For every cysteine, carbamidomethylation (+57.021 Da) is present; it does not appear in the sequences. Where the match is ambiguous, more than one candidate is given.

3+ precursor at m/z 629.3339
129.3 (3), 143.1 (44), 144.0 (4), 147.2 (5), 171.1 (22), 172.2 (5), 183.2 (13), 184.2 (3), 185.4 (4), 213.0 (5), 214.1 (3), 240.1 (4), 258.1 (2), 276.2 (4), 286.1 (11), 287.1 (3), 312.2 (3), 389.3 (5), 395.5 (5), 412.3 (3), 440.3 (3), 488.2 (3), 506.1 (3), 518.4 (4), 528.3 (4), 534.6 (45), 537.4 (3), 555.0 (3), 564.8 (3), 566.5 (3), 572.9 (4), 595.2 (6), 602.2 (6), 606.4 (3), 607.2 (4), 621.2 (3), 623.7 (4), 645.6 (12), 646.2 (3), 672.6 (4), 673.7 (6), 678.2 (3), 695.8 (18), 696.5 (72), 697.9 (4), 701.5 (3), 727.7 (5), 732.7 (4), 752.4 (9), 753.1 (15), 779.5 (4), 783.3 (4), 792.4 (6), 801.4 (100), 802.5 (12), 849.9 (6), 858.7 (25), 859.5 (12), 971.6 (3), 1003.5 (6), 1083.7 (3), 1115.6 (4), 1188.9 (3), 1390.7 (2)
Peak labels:
y1: 147.2
y2: 276.2
y3: 389.3
y4: 518.4
y8: 1003.5
y9 2+: 566.5
y11 2+: 645.6
y12: 1390.7
y12 2+: 695.8
y13 2+: 752.4
y14 2+: 801.4
y14 3+: 534.6
y15 2+: 858.7
b2: 171.1
b3: 286.1
b4-H2O 2+: 183.2
a2: 143.1
Candidates, best first:
1) GLDPITTGQLTRDEIEK (prob. 99%)
Chemical formula: C80H136N22O30 | Calculated monoisotopic mass: 1884.9793 Da | Precursor mass error: +0.3 ppm | Cleavages seen: 11 of 16 | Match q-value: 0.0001

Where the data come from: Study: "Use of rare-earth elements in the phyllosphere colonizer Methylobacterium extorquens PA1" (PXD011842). The sample originates from Methylorubrum extorquens PA1. Sample details: strain: PA1; material: bacterial cells. Protease used: trypsin. For these measurements the instrument was Orbitrap Fusion and fragmentation was done by HCD. Fragment m/z values are accurate only to about 0.5.